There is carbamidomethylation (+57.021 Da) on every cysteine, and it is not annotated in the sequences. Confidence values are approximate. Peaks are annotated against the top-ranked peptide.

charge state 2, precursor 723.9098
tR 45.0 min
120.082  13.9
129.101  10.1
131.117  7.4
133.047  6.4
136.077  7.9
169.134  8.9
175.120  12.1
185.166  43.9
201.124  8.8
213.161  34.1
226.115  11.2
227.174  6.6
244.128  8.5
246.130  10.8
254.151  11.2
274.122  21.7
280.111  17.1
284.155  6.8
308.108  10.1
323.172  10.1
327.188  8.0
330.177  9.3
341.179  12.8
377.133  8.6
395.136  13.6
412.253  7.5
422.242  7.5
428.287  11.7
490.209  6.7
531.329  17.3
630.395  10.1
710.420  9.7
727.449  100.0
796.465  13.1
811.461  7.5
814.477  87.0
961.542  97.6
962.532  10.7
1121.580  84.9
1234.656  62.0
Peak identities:
y(1): 175.120
y(5): 531.329
y(6): 630.395
y(7): 727.449
y(8): 814.477
y(9): 961.542
y(10): 1121.580
y(11): 1234.656
b(2): 213.161
y(7)-NH3: 710.420
y(8)-H2O: 796.465
a(2): 185.166
int. IL: 227.174
int. VGS: 244.128
int. LC-CO: 246.130
int. PVG: 254.151
int. LC: 274.122
int. CF-CO: 280.111
int. CF: 308.108
int. CFS: 395.136
Imm-F: 120.082
Best candidate: VILCFSPVGSVLR
Certainty: 99%
Modifications: only the fixed ones
Precursor mass error: -1.0 ppm
Explained intensity: 80%
Cleavages seen: 8 of 12
Protein's organism: Oryctolagus cuniculus
Neutral mass: 1445.805 Da
Residues the ladder does not order: V1-I2, G9-L12

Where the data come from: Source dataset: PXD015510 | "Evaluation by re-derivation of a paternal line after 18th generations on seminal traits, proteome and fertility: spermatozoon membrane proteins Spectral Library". The sample under study is from Oryctolagus cuniculus cuniculus. Recorded for this sample: strain: paternal line R; material: spermatozoa. Digestion enzyme: trypsin. MS instrument: TripleTOF 5600.